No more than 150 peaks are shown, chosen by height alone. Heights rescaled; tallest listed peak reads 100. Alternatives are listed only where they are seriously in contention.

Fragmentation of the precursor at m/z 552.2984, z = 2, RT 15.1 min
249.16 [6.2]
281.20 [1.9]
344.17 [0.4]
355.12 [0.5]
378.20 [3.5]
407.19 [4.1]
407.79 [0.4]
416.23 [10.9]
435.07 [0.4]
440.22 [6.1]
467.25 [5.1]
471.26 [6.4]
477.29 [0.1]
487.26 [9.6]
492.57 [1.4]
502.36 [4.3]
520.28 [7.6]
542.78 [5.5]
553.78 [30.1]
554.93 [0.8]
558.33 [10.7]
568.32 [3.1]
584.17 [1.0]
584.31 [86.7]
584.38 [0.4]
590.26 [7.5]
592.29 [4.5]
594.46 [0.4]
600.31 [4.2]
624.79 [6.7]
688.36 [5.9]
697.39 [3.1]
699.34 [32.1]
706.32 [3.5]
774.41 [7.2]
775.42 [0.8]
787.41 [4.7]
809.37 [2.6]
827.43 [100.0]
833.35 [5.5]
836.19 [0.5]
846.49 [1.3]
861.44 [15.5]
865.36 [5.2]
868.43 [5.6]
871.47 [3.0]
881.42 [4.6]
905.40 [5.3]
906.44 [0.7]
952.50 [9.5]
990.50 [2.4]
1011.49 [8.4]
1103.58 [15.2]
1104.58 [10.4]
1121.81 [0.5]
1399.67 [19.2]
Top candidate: LYKDPAGPSR (prob. 99%)
Modified residues: none; Chemical formula: C49H78N14O15; Precursor mass error: +4.7 ppm; Intensity explained: 59%; Bond coverage: 6 of 9; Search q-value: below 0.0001; Precursor neutral mass: 1102.582 Da
Fragment ions: [(249.16, "a2+"), (407.19, "int. YKD"), (416.23, "y4+"), (487.26, "y5+"), (520.28, "b4+"), (584.31, "y6+"), (600.31, "b5-NH3+"), (688.36, "b6+"), (699.34, "y7+"), (827.43, "y8+"), (990.50, "y9+"), (1103.58, "precursor+"), (1104.58, "precursor+ isotope")]

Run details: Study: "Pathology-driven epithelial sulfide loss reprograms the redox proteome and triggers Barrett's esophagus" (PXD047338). The sample derives from Homo sapiens. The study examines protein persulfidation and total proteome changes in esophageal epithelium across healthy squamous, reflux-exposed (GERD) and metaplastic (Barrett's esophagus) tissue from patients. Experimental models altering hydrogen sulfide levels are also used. Sample details: material: esophageal biopsy. Protease: trypsin. Measured on timsTOF Pro 2.